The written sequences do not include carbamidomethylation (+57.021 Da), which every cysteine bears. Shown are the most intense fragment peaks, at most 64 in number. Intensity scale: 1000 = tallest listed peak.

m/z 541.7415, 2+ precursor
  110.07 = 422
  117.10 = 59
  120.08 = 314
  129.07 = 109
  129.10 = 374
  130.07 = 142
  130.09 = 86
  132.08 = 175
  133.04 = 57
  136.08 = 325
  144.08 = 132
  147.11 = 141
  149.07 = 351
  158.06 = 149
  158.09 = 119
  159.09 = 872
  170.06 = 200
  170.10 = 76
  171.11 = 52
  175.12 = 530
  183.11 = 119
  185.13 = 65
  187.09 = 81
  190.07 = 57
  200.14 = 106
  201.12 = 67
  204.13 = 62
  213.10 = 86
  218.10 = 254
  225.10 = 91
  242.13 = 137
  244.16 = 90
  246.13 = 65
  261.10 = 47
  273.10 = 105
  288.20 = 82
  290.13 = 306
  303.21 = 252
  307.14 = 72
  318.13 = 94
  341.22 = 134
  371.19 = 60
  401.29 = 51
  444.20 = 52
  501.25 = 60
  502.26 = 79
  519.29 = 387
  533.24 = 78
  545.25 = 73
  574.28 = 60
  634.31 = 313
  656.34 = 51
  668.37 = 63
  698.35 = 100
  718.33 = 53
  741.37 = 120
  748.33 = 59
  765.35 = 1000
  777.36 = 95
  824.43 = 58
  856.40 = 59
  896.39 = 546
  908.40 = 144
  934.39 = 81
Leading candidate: WMMDSEKR
Match confidence: 99%
Other contenders: n/a
Modified residues: none | Molecular formula: C45H71N13O14S2 | Precursor error: -0.0 ppm | Cleavages seen: 5 of 7 | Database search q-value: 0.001 | Protein match: E3 ubiquitin-protein ligase NEDD4 (Nedd4, P46935) | Position in protein: 800-807 | Species: Mus musculus
Identified fragments:
175.12  y1
303.21  y2
634.31  y5
765.35  y6
896.39  y7
318.13  b2
158.09  y1-17
748.33  y6-17
290.13  a2
159.09  imm(W)

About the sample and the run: The sample was prepared from Mus musculus. The study asks how changes in global protein synthesis rates alter protein degradation and dilution rates in mammalian cells. It combines live-cell imaging and modelling with label-free proteomics of mouse fibroblasts (NIH/3T3) and mouse embryonic stem cells (CGR8) treated with cycloheximide or DMSO vehicle. Peptides were generated by digestion with trypsin. Spectra from Orbitrap Exploris 480, fragmentation method HCD.